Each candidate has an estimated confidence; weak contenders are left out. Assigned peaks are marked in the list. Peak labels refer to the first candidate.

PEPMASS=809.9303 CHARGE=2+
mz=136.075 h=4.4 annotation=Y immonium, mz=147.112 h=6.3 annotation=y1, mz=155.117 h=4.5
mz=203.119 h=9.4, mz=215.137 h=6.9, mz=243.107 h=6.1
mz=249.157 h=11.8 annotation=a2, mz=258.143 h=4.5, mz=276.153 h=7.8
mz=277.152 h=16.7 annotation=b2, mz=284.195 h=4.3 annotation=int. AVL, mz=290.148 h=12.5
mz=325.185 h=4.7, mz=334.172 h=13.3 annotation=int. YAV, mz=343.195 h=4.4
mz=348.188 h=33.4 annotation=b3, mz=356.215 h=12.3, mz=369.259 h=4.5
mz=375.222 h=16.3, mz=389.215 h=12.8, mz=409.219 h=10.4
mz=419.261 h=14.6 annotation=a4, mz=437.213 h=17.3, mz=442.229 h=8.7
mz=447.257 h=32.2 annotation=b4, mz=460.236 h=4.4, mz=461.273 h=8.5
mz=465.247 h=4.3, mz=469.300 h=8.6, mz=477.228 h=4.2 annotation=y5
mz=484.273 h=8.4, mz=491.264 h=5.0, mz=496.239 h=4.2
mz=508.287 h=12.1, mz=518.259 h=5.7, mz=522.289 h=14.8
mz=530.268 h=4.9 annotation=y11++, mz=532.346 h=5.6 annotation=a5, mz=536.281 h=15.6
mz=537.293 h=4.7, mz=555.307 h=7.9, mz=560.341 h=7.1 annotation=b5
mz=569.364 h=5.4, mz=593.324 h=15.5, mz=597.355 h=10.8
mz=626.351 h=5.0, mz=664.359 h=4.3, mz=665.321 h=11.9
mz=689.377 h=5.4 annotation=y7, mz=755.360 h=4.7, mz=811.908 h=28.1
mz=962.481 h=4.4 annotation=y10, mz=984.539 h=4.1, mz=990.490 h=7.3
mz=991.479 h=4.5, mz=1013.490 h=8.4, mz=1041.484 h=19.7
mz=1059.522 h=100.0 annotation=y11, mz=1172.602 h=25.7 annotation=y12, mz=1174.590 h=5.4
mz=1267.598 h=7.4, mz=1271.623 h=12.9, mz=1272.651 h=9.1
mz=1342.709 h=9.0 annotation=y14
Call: IYAVLPTGDVIGDSAK (confident, 99%)
Modified residues: none
Calculated mass: 1617.8614 Da
Mass error: -9.5 ppm
Share of listed intensity explained: 42%
Bond coverage: 8 of 15
Measured neutral mass: 1617.846 Da
Termini: one end was not made by the enzyme
Order taken from the database: I1-Y2, T7-D9, V10-I11, G12-A15

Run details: The sample under study is from Homo sapiens. Sample details: material: tracheal aspirate; clinical group: intubated premature infant with lung injury. Digestion was done with trypsin. Run on Q Exactive, fragmented with HCD.